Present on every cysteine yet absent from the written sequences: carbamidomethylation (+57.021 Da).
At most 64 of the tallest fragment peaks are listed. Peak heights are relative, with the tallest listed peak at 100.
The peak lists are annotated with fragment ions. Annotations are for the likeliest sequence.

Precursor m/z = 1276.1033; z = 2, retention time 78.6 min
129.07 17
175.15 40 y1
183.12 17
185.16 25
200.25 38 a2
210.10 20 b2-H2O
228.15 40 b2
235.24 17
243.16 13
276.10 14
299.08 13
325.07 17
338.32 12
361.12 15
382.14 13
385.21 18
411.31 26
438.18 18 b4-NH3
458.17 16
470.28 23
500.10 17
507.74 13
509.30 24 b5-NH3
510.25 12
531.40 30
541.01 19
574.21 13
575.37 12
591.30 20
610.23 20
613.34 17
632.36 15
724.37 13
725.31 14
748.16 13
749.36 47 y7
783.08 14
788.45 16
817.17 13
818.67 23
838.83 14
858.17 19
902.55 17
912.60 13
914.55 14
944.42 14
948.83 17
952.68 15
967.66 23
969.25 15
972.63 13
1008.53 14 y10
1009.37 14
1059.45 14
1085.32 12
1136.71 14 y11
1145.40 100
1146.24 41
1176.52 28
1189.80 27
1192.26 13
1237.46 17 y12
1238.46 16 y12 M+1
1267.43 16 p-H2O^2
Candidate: QVINATGVWTDETQGMAGGQGQFR - fairly high
Modified residues: none
Formula: C108H167N33O37S
Measured neutral mass: 2550.192 Da
Order taken from the database: Q1-V2, I3-E12, G15-A17, G18-F23

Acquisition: The sample is from Mycolicibacterium smegmatis. Sample conditions: material: whole cells; medium: Middlebrook 7H9; time: mid-exponential phase (OD600 0.8); genotype: nagA deletion mutant. The enzyme used for digestion was trypsin. Data were collected on Orbitrap Fusion. Fragment masses are of low resolution, good to about 0.5 m/z.